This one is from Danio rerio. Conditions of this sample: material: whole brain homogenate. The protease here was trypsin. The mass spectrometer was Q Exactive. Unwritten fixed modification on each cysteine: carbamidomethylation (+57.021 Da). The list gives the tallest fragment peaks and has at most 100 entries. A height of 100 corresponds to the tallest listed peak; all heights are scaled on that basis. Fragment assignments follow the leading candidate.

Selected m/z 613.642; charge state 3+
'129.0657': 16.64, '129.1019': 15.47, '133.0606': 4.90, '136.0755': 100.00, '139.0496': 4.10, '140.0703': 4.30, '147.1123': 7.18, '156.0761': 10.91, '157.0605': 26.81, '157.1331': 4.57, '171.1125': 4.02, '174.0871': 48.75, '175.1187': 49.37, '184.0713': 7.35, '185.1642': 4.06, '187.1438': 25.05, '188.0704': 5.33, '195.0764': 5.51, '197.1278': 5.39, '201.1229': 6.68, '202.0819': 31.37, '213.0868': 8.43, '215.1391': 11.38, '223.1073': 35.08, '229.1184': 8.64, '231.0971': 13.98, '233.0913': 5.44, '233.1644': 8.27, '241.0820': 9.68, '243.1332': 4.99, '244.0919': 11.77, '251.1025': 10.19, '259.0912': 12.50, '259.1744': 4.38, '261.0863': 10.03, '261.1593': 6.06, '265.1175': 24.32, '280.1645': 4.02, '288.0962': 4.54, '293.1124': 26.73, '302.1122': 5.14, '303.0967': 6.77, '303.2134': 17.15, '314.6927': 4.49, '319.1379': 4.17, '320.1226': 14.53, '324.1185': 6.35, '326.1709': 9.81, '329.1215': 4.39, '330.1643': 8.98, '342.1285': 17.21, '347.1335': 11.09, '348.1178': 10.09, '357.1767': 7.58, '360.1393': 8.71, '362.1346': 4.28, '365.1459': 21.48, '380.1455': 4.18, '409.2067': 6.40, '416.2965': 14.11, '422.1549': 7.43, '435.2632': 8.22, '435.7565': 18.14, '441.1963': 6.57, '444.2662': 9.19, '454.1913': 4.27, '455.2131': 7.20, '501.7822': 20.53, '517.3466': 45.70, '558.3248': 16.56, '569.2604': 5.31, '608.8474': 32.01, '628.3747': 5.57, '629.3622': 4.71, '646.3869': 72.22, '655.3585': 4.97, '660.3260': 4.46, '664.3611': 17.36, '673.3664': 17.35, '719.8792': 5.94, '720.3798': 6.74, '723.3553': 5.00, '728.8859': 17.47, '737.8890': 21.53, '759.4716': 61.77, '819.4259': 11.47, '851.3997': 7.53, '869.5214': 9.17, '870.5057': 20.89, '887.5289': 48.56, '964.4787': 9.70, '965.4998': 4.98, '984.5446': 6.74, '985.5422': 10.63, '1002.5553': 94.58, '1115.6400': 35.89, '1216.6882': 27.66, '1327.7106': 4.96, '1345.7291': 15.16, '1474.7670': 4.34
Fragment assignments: 136.0755 is Imm-Y | 174.0871 is a2 | 175.1187 is y1 | 184.0713 is b2-H2O | 187.1438 is int. TL-CO | 197.1278 is int. TL-H2O | 201.1229 is int. LD-CO | 202.0819 is b2 | 213.0868 is int. ET-H2O | 215.1391 is int. TL | 223.1073 is int. SY-CO | 229.1184 is int. LD | 231.0971 is int. ET | 233.0913 is int. SY-H2O | 241.0820 is int. EE-H2O | 243.1332 is int. LE | 244.0919 is int. DQ | 251.1025 is int. SY | 259.0912 is int. EE | 259.1744 is y4++ | 265.1175 is int. YE-CO | 293.1124 is int. YE | 303.2134 is y2 | 314.6927 is y5-H2O++ | 330.1643 is int. TLD | 342.1285 is int. EET-H2O | 347.1335 is b3-H2O | 348.1178 is b3-NH3 | 357.1767 is int. LDQ | 360.1393 is int. EET | 362.1346 is int. SYE-H2O | 365.1459 is b3 | 380.1455 is int. SYE | 416.2965 is y3 | 422.1549 is int. YEE | 435.2632 is y7-H2O++ | 435.7565 is y7-NH3++ | 444.2662 is y7++ | 501.7822 is y8++ | 517.3466 is y4 | 558.3248 is y9++ | 608.8474 is y10++ | 628.3747 is y5-H2O | 629.3622 is y5-NH3 | 646.3869 is y5 | 664.3611 is y11-H2O++ | 673.3664 is y11++ | 728.8859 is y12-H2O++ | 737.8890 is y12++ | 759.4716 is y6 | 819.4259 is y13++ | 869.5214 is y7-H2O | 870.5057 is y7-NH3 | 887.5289 is y7 | 984.5446 is y8-H2O | 1002.5553 is y8 | 1115.6400 is y9 | 1216.6882 is y10 | 1327.7106 is y11-H2O | 1345.7291 is y11 | 1474.7670 is y12
Putative IDs:
1. NSYEETLDQLETLKR [firm]
Modifications: none; Chemical formula: C78H127N21O30; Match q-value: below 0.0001; Measured neutral mass: 1837.904 Da; Residues the ladder does not order: N1-S2